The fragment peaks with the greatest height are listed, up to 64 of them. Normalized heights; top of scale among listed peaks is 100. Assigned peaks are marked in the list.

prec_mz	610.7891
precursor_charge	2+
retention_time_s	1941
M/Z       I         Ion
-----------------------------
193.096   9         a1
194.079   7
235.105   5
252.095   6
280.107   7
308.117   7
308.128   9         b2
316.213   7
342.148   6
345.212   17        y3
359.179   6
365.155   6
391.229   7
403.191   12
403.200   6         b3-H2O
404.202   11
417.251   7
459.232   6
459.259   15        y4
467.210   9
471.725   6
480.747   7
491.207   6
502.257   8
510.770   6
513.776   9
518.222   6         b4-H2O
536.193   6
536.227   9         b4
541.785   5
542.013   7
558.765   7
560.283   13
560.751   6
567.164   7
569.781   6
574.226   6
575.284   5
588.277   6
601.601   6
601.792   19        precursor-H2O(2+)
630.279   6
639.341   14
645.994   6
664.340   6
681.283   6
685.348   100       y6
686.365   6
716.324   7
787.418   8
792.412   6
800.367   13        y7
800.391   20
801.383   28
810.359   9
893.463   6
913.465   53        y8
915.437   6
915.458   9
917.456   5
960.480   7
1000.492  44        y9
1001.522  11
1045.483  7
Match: (+57.02)-YSLDPENPTK
How sure: 75%
Lower-ranked matches: something else [25%]
Neutral mass: 1219.564 Da

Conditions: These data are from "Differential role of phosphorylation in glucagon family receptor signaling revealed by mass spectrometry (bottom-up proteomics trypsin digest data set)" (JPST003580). Derived from Homo sapiens. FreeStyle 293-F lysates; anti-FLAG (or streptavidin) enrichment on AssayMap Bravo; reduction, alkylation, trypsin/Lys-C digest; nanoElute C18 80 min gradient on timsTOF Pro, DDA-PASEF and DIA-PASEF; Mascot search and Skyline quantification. Sample conditions: strain: FreeStyle 293-F; material: cells; treatment: GIP (1-42); dose: 1 µM; time: 10 min. The sample was digested using trypsin.